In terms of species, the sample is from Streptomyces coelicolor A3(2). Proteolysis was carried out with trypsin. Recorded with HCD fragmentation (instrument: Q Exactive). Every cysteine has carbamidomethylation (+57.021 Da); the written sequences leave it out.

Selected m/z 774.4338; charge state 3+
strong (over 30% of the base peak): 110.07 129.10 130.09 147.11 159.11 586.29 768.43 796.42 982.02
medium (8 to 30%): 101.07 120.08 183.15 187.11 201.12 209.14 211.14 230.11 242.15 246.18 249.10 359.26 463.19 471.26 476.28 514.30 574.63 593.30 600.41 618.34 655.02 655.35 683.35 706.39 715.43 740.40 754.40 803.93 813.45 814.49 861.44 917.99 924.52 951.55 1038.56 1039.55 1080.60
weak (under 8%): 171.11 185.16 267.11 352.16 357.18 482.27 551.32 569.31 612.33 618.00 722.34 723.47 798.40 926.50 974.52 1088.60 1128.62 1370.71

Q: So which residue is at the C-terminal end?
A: Lysine, written K.

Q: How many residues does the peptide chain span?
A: 20 amino acid residues.

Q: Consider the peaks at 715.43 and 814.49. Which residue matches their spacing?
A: The residue mass of valine (V) is 99.07, which matches the gap of 99.06.

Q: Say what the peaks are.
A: y1 +K (147.11) | y2 +V (246.18) | y3 +L (359.26) | y5 +LQ (600.41) | y6 +D (715.43) | y7 +V (814.49) | y8 +H (951.55) | y8++ (476.28) | y9 +E (1080.60) | b2 +SV (187.11) | b4 +QR (471.26) | b5 +D (586.29) | b6 +P (683.35) | b7 +I (796.42) | b8 +K (924.52) | b10 +GF (1128.62) | b13++ +LEH (754.40) | b14++ +V (803.93) | b15++ +D (861.44) | b16++ +L (917.99) | b17++ +Q (982.02) | b18++ +L (1038.56) | y1-H2O (129.10) | y1-NH3 (130.09) | b9-H2O++ (482.27) | a2 (159.11) | precursor-H2O+++ (768.43) | int. PI-CO (183.15) | int. PI (211.14) | int. LQ (242.15) | int. EH-H2O (249.10) | int. EH (267.11) | int. HVD (352.16) | int. DLQ (357.18) | immonium Q (101.07) | immonium H (110.07) | immonium F (120.08)

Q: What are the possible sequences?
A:
1) SVQRDPIKGFLEHVDLQLVK [very high]

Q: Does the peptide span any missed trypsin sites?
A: It contains 2, located after R4 and K8.

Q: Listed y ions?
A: y1, y2, y3, y5, y6, y7, y8 and y9.

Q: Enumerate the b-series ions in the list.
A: b2, b4, b5, b6, b7, b8, b10, b13, b14, b15, b16, b17 and b18.

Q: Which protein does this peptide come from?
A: Large ribosomal subunit protein bL25 (rplY, Q9K3T9), residues 76 to 95.